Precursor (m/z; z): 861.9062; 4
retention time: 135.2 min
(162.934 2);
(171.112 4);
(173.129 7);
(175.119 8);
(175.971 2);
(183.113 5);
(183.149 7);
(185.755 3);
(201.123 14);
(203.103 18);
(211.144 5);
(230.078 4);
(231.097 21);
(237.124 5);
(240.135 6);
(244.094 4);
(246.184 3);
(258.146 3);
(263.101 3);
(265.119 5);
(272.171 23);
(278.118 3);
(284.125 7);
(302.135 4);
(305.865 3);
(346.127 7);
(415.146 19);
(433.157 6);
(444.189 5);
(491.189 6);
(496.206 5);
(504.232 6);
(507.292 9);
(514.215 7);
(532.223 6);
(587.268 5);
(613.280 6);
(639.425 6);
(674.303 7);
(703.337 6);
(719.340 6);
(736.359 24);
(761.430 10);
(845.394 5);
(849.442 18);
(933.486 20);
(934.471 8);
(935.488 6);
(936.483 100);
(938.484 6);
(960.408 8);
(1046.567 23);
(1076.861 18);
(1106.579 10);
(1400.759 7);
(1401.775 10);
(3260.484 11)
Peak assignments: {"int(IG)": 171.112, "int(SI-CO)": 173.129, "int(SI-H2O)": 183.113, "int(SI)": 201.123, "a2": 203.103, "int(ND)": 230.078, "b2": 231.097, "int(GIS-H2O)": 240.135, "int(DAG)": 244.094, "y2": 246.184, "int(GIS)": 258.146, "int(DF)": 263.101, "int(DSV-H2O)": 284.125, "int(DSV)": 302.135, "b3": 346.127, "b4-H2O": 415.146, "b4": 433.157, "int(NDNF)": 491.189, "a5": 504.232, "y4": 507.292, "b5-H2O": 514.215, "b5": 532.223, "b6-H2O": 613.280, "y6-NH3": 719.340, "y6": 736.359, "y7": 849.442, "y8": 936.483, "y10": 1106.579}
Interpretation: TEDSVVSSDFIGDTHSSIFDAGAGISLNDNFVK (good, 90%)
Mods: none
Formula: C149H226N38O56
Precursor mass error: -1.4 ppm
Bond coverage: 10 of 32
Order not shown by the fragments: T1-E2, V6-A23, G24-I25, N28-D29, N30-F31, V32-K33

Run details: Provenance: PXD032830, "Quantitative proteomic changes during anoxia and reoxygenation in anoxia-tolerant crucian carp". Conditions of this sample: organism: Carassius carassius. Digestion enzyme: trypsin. Measured on Q Exactive.